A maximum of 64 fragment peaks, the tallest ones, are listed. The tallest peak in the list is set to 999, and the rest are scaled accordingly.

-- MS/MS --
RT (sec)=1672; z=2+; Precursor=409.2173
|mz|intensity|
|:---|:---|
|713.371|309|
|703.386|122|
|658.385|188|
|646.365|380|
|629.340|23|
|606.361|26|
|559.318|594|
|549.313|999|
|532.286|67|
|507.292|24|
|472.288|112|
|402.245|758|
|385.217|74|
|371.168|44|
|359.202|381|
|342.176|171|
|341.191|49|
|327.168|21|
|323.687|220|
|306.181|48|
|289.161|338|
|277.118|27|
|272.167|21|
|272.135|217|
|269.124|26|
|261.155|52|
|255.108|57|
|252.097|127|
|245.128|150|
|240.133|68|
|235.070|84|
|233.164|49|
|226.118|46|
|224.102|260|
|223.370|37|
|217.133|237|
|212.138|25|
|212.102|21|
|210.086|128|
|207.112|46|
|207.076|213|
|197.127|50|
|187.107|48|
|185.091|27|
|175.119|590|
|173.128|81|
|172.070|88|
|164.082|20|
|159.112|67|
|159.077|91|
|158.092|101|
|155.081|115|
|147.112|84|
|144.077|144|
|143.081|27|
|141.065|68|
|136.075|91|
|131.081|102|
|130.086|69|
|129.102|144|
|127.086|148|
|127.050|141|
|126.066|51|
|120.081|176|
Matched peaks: 175.119 is y1 +R; 289.161 is y2 +N; 402.245 is y3 +I; 549.313 is y4 +F; 646.365 is y5 +P; 323.687 is y5^2+; 703.386 is y6 +G; 172.070 is b2 +NG; 269.124 is b3 +P; 158.092 is y1-NH3; 272.135 is y2-NH3; 385.217 is y3-NH3; 532.286 is y4-NH3; 629.340 is y5-NH3; 252.097 is b3-NH3; 144.077 is a2; 127.086 is internal-GP-CO; 155.081 is internal-GP; 217.133 is internal-PF-CO; 245.128 is internal-PF; 120.081 is F immonium
Likeliest peptide: NGPFINR, probability 0.99
Calculated monoisotopic mass: 816.4242 Da | Precursor mass error: -5.1 ppm | Cleavages seen: 6 of 6 | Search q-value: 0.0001 | Source protein: S1 RNA-binding domain-containing protein 1 (Srbd1, Q497V5)
Looks chimeric with: GTVSLPSR, charge 2, m/z 408.73; its peaks: 159.077 is b2; 359.202 is y3; 472.288 is y4; 559.318 is y5; 658.385 is y6

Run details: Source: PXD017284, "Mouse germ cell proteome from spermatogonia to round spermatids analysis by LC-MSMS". Sample species: Mus musculus. Sample details: material: male germ cells; fraction: fraction 3. Peptides were generated by digestion with trypsin. Instrument and fragmentation method: Q Exactive HF, HCD.